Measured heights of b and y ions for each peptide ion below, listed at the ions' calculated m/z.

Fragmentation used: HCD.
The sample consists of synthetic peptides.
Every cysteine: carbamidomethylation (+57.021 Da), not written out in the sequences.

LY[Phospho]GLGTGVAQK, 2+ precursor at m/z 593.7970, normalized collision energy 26
147.113=11 = y1+
275.171=10 = y2+
346.208=24 = y3+
357.121=74 = b2+
414.142=35 = b3+
445.277=3 = y4+
502.298=17 = y5+
527.227=31 = b4+
537.255=4 = y10++
584.248=5 = b5+
603.346=14 = y6+
660.367=76 = y7+
685.296=2 = b6+
742.317=3 = b7+
773.452=12 = y8+
830.473=100 = y9+
841.386=7 = b8+
912.423=4 = b9+
1040.481=4 = b10+
1073.503=31 = y10+

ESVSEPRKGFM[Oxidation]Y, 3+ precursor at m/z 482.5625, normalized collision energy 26
182.081=5 = y1+
217.082=4 = b2+
329.117=1 = y2+
457.731=25 = y7++
522.253=7 = y8++
565.769=100 = y9++
615.303=26 = y10++
658.819=9 = y11++
914.455=5 = y7+

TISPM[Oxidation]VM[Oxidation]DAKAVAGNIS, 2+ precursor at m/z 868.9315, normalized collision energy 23
215.139=7 = b2+
219.134=4 = y2+
302.171=7 = b3+
333.177=2 = y3+
390.198=5 = y4+
461.235=11 = y5+
546.259=2 = b5+
560.304=3 = y6+
631.341=2 = y7+
638.817=2 = b12++
645.328=4 = b6+
702.847=2 = b14++
718.350=100 = y14++
759.436=3 = y8+
759.868=16 = b15++
761.866=49 = y15++
792.363=2 = b7+
816.410=26 = b16++
830.473=4 = y9+
907.390=2 = b8+
945.500=3 = y10+
978.427=3 = b9+
1092.535=5 = y11+
1106.522=2 = b10+
1177.559=3 = b11+
1191.604=3 = y12+
1276.628=9 = b12+
1347.665=4 = b13+
1404.686=2 = b14+
1435.692=4 = y14+
1522.724=2 = y15+

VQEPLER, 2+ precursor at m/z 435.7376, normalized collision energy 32
175.119=17 = y1+
228.134=29 = b2+
257.653=16 = y4++
304.162=5 = y2+
357.177=4 = b3+
417.246=4 = y3+
514.298=100 = y4+
643.341=67 = y5+
771.400=17 = y6+

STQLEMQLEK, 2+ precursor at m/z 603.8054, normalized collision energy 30
147.113=22 = y1+
189.087=28 = b2+
276.155=17 = y2+
317.146=22 = b3+
389.239=24 = y3+
430.230=10 = b4+
509.766=8 = y8++
517.298=18 = y4+
559.272=7 = b5+
648.339=49 = y5+
777.381=84 = y6+
890.465=100 = y7+
1018.524=37 = y8+

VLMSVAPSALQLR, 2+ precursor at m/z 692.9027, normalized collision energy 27
213.160=25 = b2+
344.200=5 = b3+
392.737=5 = y7++
416.262=1 = y3+
428.256=2 = y8++
431.232=7 = b4+
529.346=1 = y4+
530.301=4 = b5+
586.826=4 = y11++
600.383=1 = y5+
601.338=5 = b6+
687.415=3 = y6+
784.468=100 = y7+
855.505=79 = y8+
954.573=16 = y9+
1041.605=27 = y10+
1172.646=17 = y11+

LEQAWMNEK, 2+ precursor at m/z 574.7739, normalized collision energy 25
147.113=11 = y1+
243.134=90 = b2+
276.155=7 = y2+
354.163=7 = y5++
371.193=36 = b3+
389.681=1 = y6++
390.198=28 = y3+
442.230=18 = b4+
453.711=35 = y7++
518.232=8 = y8++
521.239=47 = y4+
628.309=7 = b5+
707.318=65 = y5+
759.349=3 = b6+
778.355=78 = y6+
906.414=100 = y7+
1002.435=1 = b8+
1035.456=19 = y8+

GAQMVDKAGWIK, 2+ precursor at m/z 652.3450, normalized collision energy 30
129.066=30 = b2+
147.113=52 = y1+
257.124=100 = b3+
260.197=30 = y2+
388.165=35 = b4+
446.276=4 = y3+
458.766=4 = y8++
487.233=22 = b5+
503.298=22 = y4+
522.750=4 = b10++
524.286=22 = y9++
574.335=26 = y5+
588.316=35 = y10++
602.260=9 = b6+
623.834=17 = y11++
702.430=39 = y6+
801.392=9 = b8+
817.457=87 = y7+
858.414=17 = b9+
916.525=91 = y8+
1044.493=30 = b10+
1047.566=83 = y9+
1157.577=17 = b11+
1175.624=4 = y10+

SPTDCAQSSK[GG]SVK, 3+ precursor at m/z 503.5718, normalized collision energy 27
147.113=15 = y1+
185.092=20 = b2+
246.181=5 = y2+
286.140=2 = b3+
331.695=5 = y5++
333.213=14 = y3+
375.211=11 = y6++
401.167=7 = b4+
439.241=3 = y7++
554.774=9 = y9++
561.197=31 = b5+
575.351=22 = y4+
612.288=10 = y10++
632.234=33 = b6+
662.383=37 = y5+
662.812=36 = y11++
711.338=14 = y12++
749.415=100 = y6+
760.293=12 = b7+
847.325=2 = b8+
877.474=17 = y7+
934.357=2 = b9+
948.511=7 = y8+
1108.542=1 = y9+

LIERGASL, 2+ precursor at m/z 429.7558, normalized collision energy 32
132.102=23 = y1+
219.134=10 = y2+
227.175=8 = b2+
503.294=11 = y5+
512.319=4 = b4+
569.341=4 = b5+
632.336=100 = y6+
640.378=13 = b6+
727.410=22 = b7+
745.420=74 = y7+

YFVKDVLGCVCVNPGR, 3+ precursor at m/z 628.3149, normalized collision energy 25
175.119=2 = y1+
271.656=1 = y5++
311.139=13 = b2+
329.193=24 = y3+
351.671=20 = y6++
401.205=13 = y7++
410.207=4 = b3+
443.236=47 = y4+
481.221=8 = y8++
509.731=5 = y9++
541.771=17 = b9++
542.305=43 = y5+
566.273=1 = y10++
591.305=6 = b10++
671.320=6 = b11++
702.335=100 = y6+
737.369=7 = y13++
752.398=10 = b6+
777.876=2 = b13++
786.903=22 = y14++
801.404=27 = y7+
860.437=6 = y15++
865.482=19 = b7+
922.503=10 = b8+
961.434=3 = y8+
1018.456=8 = y9+
1082.534=27 = b9+
1181.602=15 = b10+
1341.633=2 = b11+

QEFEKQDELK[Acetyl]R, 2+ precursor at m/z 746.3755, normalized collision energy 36
175.119=78 = y1+
258.108=30 = b2+
345.224=17 = y2+
405.177=14 = b3+
458.309=21 = y3+
479.769=19 = y7++
544.291=4 = y8++
587.351=67 = y4+
617.825=11 = y9++
682.346=4 = y10++
702.378=69 = y5+
830.437=100 = y6+
958.532=81 = y7+
1087.574=49 = y8+
1234.643=60 = y9+